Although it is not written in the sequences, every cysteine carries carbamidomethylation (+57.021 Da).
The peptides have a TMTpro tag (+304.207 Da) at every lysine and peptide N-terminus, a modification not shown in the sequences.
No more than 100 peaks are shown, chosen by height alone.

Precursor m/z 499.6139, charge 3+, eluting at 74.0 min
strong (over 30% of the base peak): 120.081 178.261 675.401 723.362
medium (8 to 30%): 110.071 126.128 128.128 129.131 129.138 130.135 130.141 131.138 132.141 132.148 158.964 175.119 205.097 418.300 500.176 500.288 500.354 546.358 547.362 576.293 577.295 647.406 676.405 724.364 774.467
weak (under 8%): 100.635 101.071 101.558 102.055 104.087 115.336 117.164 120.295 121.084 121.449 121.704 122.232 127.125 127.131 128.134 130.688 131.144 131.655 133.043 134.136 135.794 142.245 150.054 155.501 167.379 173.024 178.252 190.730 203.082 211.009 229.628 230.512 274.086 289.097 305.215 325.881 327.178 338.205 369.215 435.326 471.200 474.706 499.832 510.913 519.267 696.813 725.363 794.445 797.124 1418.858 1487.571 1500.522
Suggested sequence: LQEVFGCAIR
Estimated confidence: 99%
Mods: only the fixed ones
Molecular formula: C60[13C]7H110N16[15N]2O18S
Error: +3.8 ppm
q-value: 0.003
Protein: Arginine--tRNA ligase, cytoplasmic (Rars1, Q9D0I9)
Residues: 80-89
Fragment matches: 101.07 is imm(Q), 102.06 is imm(E), 120.08 is imm(F), 121.08 is imm(F) isotope, 126.13 is reporter ion, 127.13 is reporter ion, 127.13 is reporter ion, 128.13 is reporter ion, 128.13 is reporter ion, 129.13 is reporter ion, 129.14 is reporter ion, 130.14 is reporter ion, 130.14 is reporter ion, 131.14 is reporter ion, 131.14 is reporter ion, 132.14 is reporter ion, 132.15 is reporter ion, 133.04 is imm(C(cam)), 175.12 is y1, 205.10 is int(FG), 289.10 is int(GCA), 305.22 is whole tag, 418.30 is b1, 519.27 is y4, 546.36 is b2, 547.36 is b2 isotope, 576.29 is y5, 577.30 is y5 isotope, 647.41 is a3, 675.40 is b3, 676.41 is b3 isotope, 723.36 is y6, 724.36 is y6 isotope, 725.36 is y6 2nd isotope, 774.47 is b4

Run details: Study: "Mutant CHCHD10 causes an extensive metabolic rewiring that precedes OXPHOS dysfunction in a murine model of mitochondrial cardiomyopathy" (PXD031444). Taxonomy: Mus musculus. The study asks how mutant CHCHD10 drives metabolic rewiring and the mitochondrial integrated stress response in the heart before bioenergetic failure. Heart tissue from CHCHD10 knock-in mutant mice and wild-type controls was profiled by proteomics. The sample: material: heart. Proteins were proteolysed with trypsin. Note that the data were acquired on Orbitrap Fusion Lumos with HCD fragmentation.